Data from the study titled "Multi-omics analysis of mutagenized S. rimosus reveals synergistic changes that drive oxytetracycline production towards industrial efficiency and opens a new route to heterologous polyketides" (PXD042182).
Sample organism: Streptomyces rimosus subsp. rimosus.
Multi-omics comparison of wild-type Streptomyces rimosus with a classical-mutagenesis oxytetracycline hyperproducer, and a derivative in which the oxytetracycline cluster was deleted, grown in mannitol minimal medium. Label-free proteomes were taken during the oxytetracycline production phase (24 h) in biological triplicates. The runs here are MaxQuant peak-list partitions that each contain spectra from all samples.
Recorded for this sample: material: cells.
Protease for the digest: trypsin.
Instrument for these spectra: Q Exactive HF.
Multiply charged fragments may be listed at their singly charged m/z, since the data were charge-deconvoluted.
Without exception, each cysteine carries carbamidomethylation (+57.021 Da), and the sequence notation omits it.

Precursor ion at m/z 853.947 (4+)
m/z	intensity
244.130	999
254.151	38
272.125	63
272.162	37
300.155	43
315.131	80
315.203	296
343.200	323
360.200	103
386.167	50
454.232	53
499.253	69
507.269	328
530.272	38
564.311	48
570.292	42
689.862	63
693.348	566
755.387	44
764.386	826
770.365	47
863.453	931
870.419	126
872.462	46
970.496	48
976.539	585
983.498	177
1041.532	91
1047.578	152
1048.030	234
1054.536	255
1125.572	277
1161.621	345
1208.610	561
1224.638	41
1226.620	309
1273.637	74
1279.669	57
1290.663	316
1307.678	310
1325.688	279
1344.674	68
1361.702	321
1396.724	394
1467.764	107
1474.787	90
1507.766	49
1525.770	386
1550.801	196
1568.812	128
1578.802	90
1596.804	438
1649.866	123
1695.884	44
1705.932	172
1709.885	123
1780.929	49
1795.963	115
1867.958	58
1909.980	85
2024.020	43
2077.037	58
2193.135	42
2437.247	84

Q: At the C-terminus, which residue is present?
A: R = arginine.

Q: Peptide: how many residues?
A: 32 amino acid residues.

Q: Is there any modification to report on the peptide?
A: None to report.

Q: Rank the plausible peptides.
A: TAAVPFERPQDIAATVAEALAENAIVAWFQGR
Confidence in the match: secure
Alternative assignments: none found

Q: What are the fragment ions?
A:
244.130 → b3
254.151 → int. ATV-H2O
272.125 → int. AEA
272.162 → int. ATV
300.155 → int. DIA
315.131 → int. AEN
315.203 → a4
343.200 → b4
360.200 → y3
386.167 → int. AENA
454.232 → int. PQDI
507.269 → y4
530.272 → int. PFER
689.862 → b13-H2O 2+
693.348 → y5
755.387 → int. PFERPQ
764.386 → y6
863.453 → y7
872.462 → b8
976.539 → y8
1047.578 → y9
1161.621 → y10
1273.637 → y11-NH3
1290.663 → y11
1307.678 → b12-H2O
1325.688 → b12
1344.674 → y12-NH3
1361.702 → y12
1396.724 → b13
1467.764 → b14
1474.787 → y13
1550.801 → b15-H2O
1568.812 → b15
1649.866 → b16-H2O
1867.958 → b18
2437.247 → b24